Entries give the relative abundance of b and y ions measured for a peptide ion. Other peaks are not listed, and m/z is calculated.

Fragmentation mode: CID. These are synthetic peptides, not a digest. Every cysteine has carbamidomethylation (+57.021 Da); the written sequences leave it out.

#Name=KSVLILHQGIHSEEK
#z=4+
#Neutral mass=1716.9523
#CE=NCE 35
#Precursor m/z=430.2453
# m/z	abundance	ion
147.113	3	y1
158.105	1	b3++
203.103	1	y3++
210.434	1	y5+++
216.134	1	b2
246.619	1	y4++
248.129	1	y6+++
267.136	1	y7+++
271.189	1	b5++
276.155	14	y2
307.196	1	b8+++
315.148	5	y5++
315.203	5	b3
326.203	1	b9+++
355.509	13	y9+++
371.690	1	y6++
393.204	9	y10+++
396.261	5	b7++
400.201	4	y7++
405.198	2	y3
409.584	11	b11+++
430.898	1	y11+++
460.290	2	b8++
464.230	5	y8++
468.593	19	y12+++
481.609	17	b13+++
488.801	2	b9++
492.230	19	y4
501.616	14	y13+++
524.623	33	b14+++
530.626	100	y14+++
532.760	25	y9++
541.371	7	b5
545.343	7	b10++
589.302	24	y10++
613.872	1	b11++
629.289	3	y5
645.844	19	y11++
654.455	3	b6
702.386	41	y12++
742.373	1	y6
786.431	1	b14++
791.514	1	b7
795.436	1	y14++
799.394	3	y7
919.572	1	b8
927.453	1	y8
976.594	1	b9
1064.512	1	y9

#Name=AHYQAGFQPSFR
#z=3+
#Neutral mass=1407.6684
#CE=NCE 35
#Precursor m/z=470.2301
# m/z	abundance	ion
175.119	1	y1
205.113	1	y3++
209.103	1	b2
250.616	1	b4++
253.640	16	y4++
286.135	1	b5++
314.646	3	b6++
317.669	4	y5++
322.187	1	y2
372.167	1	b3
388.180	37	b7++
391.203	3	y6++
409.219	3	y3
419.714	1	y7++
452.209	100	b8++
455.233	2	y8++
500.225	3	b4
506.272	79	y4
519.262	1	y9++
544.251	1	b10++
571.262	5	b5
600.793	1	y10++
628.284	8	b6
634.331	7	y5
669.323	1	y11++
775.352	7	b7
781.399	1	y6
838.421	1	y7
903.411	6	b8

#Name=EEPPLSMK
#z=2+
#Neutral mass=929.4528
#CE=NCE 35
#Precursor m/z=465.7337
# m/z	abundance	ion
147.113	2	y1
239.638	1	y4++
259.092	5	b2
278.153	4	y2
288.165	1	y5++
336.691	100	y6++
356.145	1	b3
365.185	20	y3
401.212	1	y7++
453.198	1	b4
478.269	3	y4
566.282	1	b5
575.322	14	y5
653.314	1	b6
672.375	24	y6
784.355	3	b7
801.417	1	y7

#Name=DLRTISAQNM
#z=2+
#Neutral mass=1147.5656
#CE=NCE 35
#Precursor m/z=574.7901
# m/z	abundance	ion
229.118	7	b2
264.101	38	y2
300.179	2	b5++
379.214	4	b7++
385.219	20	b3
392.160	27	y3
443.243	12	b8++
460.735	10	y8++
463.197	24	y4
486.267	21	b4
500.265	54	b9++
517.277	28	y9++
550.229	69	y5
599.351	93	b5
663.313	9	y6
686.383	45	b6
757.420	60	b7
764.361	19	y7
885.479	100	b8
920.462	9	y8
999.522	19	b9
1033.546	1	y9

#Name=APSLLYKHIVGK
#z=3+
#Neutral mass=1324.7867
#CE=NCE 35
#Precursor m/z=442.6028
# m/z	abundance	ion
147.113	1	y1
152.105	1	y3++
169.097	8	b2
204.134	2	y2
256.129	1	b3
277.176	15	y5++
303.203	4	y3
341.224	3	y6++
369.213	3	b4
416.287	5	y4
422.756	8	y7++
455.761	1	b8++
479.298	11	y8++
482.297	2	b5
512.303	3	b9++
535.840	11	y9++
553.346	6	y5
561.837	3	b10++
579.356	100	y10++
590.348	3	b11++
627.882	31	y11++
645.361	2	b6
681.441	1	y6
773.456	2	b7
844.504	1	y7
957.588	1	y8
1023.599	1	b9

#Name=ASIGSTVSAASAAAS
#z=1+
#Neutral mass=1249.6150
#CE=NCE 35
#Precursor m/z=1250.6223
# m/z	abundance	ion
416.214	1	b5
477.230	1	y6
517.262	1	b6
548.267	1	y7
616.330	3	b7
635.299	7	y8
703.362	6	b8
734.368	2	y9
774.399	9	b9
835.416	3	y10
845.436	17	b10
922.448	2	y11
932.468	12	b11
979.469	3	y12
1003.505	27	b12
1074.543	59	b13
1092.553	9	y13
1145.580	100	b14
1179.585	1	y14

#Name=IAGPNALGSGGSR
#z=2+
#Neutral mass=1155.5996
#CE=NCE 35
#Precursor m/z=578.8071
# m/z	abundance	ion
175.119	1	y1
185.128	3	b2
242.150	2	b3
260.627	1	y6++
262.151	1	y2
317.169	1	y7++
319.172	2	y3
339.203	1	b4
352.688	1	y8++
376.194	7	y4
409.709	2	y9++
453.246	10	b5
458.236	35	y10++
463.226	11	y5
486.746	100	y11++
520.247	58	y6
522.265	30	y12++
524.283	16	b6
633.331	35	y7
637.367	10	b7
694.388	2	b8
704.369	12	y8
781.420	2	b9
818.411	4	y9
838.442	1	b10
895.463	1	b11
915.464	7	y10
972.486	20	y11
982.495	1	b12
1043.523	4	y12

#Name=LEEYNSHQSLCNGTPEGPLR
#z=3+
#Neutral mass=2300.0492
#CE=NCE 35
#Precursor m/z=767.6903
# m/z	abundance	ion
243.134	3	b2
286.164	1	y5++
288.203	1	y2
334.690	11	y6++
372.177	3	b3
385.214	3	y7++
385.256	3	y3
437.190	1	b7++
442.277	11	y4
470.746	1	y9++
501.220	1	b8++
535.240	2	b4
544.736	1	b9++
550.761	2	y10++
571.320	4	y5
601.278	4	b10++
607.303	2	y11++
649.283	2	b5
650.819	1	y12++
668.373	100	y6
681.293	8	b11++
714.849	1	y13++
736.315	3	b6
738.315	6	b12++
769.420	1	y7
783.378	1	y14++
817.349	44	b14++
826.442	12	y8
826.894	12	y15++
865.876	1	b15++
873.374	2	b7
883.916	5	y16++
930.397	3	b16++
940.485	9	y9
958.908	1	b17++
965.447	6	y17++
1001.432	2	b8
1007.434	1	b18++
1029.969	22	y18++
1063.976	3	b19++
1088.464	3	b9
1094.490	1	y19++
1100.515	6	y10
1201.548	7	b10
1213.599	1	y11
1300.631	1	y12
1361.579	2	b11
1428.690	1	y13
1475.622	1	b12
1532.643	1	b13
1633.691	3	b14

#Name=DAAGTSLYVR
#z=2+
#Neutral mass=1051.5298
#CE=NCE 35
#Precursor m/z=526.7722
# m/z	abundance	ion
175.119	17	y1
187.071	28	b2
258.108	30	b3
274.187	23	y2
315.130	20	b4
319.187	1	y5++
369.711	9	y6++
398.222	33	y7++
416.178	52	b5
433.740	48	y8++
437.251	59	y3
503.210	23	b6
550.335	37	y4
616.294	21	b7
637.367	100	y5
738.414	38	y6
779.357	12	b8
795.436	95	y7
866.473	37	y8
878.425	9	b9
937.510	1	y9

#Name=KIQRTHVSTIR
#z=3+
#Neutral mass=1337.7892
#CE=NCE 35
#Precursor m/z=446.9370
# m/z	abundance	ion
175.119	11	y1
195.129	1	y3++
242.186	4	b2
263.677	1	b4++
288.179	5	y5++
288.203	5	y2
314.200	3	b5++
356.709	25	y6++
370.245	3	b3
382.730	35	b6++
389.251	9	y3
407.233	3	y7++
432.264	31	b7++
476.283	26	y4
485.283	7	y8++
526.304	7	b9++
526.346	7	b4
549.312	44	y9++
575.351	18	y5
582.846	13	b10++
605.854	100	y10++
627.394	5	b5
712.410	2	y6
764.453	6	b6
813.458	1	y7
863.521	1	b7

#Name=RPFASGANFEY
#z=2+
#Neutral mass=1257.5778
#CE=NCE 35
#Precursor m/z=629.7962
# m/z	abundance	ion
182.081	2	y1
254.161	3	b2
280.153	1	b5++
311.124	3	y2
344.182	1	b7++
401.204	4	b8++
401.230	4	b3
458.192	3	y3
472.267	5	b4
474.738	21	b9++
539.259	100	b10++
559.299	3	b5
572.235	2	y4
616.320	1	b6
643.272	1	y5
687.357	7	b7
700.294	1	y6
787.326	3	y7
801.400	12	b8
858.363	1	y8
948.469	22	b9
1005.431	2	y9
1077.511	19	b10
1102.484	1	y10

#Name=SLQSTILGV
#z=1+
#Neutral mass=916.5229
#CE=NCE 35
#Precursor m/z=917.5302
# m/z	abundance	ion
288.192	1	y3
329.182	3	b3
401.276	1	y4
416.214	1	b4
502.324	8	y5
517.262	8	b5
589.356	4	y6
630.346	66	b6
717.414	9	y7
743.430	100	b7
800.451	54	b8
830.498	1	y8

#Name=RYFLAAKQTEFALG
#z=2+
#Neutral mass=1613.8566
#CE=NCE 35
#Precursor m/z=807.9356
# m/z	abundance	ion
320.172	3	b2
407.229	6	y4
425.750	2	b7++
447.240	3	y8++
467.240	13	b3
518.277	1	y10++
536.271	3	y5
540.303	6	b9++
580.324	43	b4
604.825	9	b10++
637.319	4	y6
648.353	3	y12++
651.361	61	b5
678.359	8	b11++
713.878	32	b12++
722.398	100	b6
765.378	8	y7
770.420	99	b13++
850.493	43	b7
893.473	14	y8
964.510	5	y9
978.552	25	b8
1035.547	8	y10
1079.600	9	b9
1148.631	1	y11
1208.642	21	b10
1295.699	2	y12
1355.711	3	b11
1426.748	1	b12
1458.763	2	y13

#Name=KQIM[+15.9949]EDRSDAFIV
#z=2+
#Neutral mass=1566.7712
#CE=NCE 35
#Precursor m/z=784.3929
# m/z	abundance	ion
231.170	1	y2
257.161	1	b2
370.245	1	b3
378.239	1	y3
381.179	1	b6++
404.222	1	y7++
449.276	1	y4
459.229	1	b7++
517.280	1	b4
526.256	1	y9++
560.259	6	b9++
564.303	1	y5
595.777	7	b10++
646.323	3	b5
651.335	4	y6
656.316	1	y11++
669.311	53	b11++
720.345	1	y12++
725.853	100	b12++
761.350	9	b6
807.436	6	y7
917.451	1	b7
922.463	3	y8
1004.483	1	b8
1051.505	2	y9
1119.510	4	b9
1190.547	2	b10
1198.541	2	y10
1311.625	5	y11
1337.615	2	b11
1439.683	2	y12
1450.699	1	b12